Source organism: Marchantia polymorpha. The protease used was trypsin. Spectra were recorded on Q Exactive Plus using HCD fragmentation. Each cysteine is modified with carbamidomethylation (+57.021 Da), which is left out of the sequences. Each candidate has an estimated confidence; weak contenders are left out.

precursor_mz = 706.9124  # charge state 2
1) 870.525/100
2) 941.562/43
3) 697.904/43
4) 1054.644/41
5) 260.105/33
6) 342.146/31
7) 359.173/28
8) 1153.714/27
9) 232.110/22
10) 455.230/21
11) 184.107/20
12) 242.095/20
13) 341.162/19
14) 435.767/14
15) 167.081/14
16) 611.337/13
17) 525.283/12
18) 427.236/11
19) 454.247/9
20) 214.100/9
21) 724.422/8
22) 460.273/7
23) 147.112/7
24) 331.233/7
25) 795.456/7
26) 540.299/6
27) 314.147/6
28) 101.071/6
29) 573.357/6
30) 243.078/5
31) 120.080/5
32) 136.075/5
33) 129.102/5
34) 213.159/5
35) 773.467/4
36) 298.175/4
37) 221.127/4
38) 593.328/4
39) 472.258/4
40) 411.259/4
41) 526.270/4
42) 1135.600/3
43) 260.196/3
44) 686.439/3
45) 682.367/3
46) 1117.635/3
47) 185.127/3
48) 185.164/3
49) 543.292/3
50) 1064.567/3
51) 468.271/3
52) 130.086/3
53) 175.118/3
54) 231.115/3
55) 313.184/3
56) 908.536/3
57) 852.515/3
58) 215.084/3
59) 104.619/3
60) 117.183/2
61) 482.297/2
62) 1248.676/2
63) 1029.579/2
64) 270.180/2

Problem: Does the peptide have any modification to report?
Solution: No.

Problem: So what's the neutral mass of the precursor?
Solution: The value is 1411.810 Da, the product of (m/z − 1.00728) and 2.

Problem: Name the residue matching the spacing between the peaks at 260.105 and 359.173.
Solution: It works out to 99.068, which fits valine (V) (residue mass 99.068).

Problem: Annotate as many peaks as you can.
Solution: y1 +K 147.112; y2 +L 260.196; y3 +A 331.233; y4 +E 460.273; y5 +L 573.357; y6 +L 686.439; y7 +S 773.467; y8 +P 870.525; y8^2 435.767; y9 +A 941.562; y10 +L 1054.644; y11 +V 1153.714; b2 +QM 260.105; b3 +V 359.173; b4 +L 472.258; b5 +A 543.292; y1-H2O 129.102; y1-NH3 130.086; y8-H2O 852.515; b2-H2O 242.095; b2-NH3 243.078; b3-H2O 341.162; b3-NH3 342.146; b4-H2O 454.247; b4-NH3 455.230; b5-H2O 525.283; b5-NH3 526.270; b10-H2O 1064.567; a1 101.071; a2 232.110; p-H2O^2 697.904; internal LA 185.127; internal VL-CO 185.164; internal VL 213.159; internal MV 231.115; internal PSL 298.175; internal PSLL 411.259; internal PSLLE 540.299; internal PSLLEA 611.337

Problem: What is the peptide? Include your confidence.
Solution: QMVLAPSLLEALK (prob. 99%)

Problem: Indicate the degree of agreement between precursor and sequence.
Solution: Theoretical m/z = 706.9127, thus error = -0.4 ppm.

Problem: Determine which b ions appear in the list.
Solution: b2, b3, b4 and b5.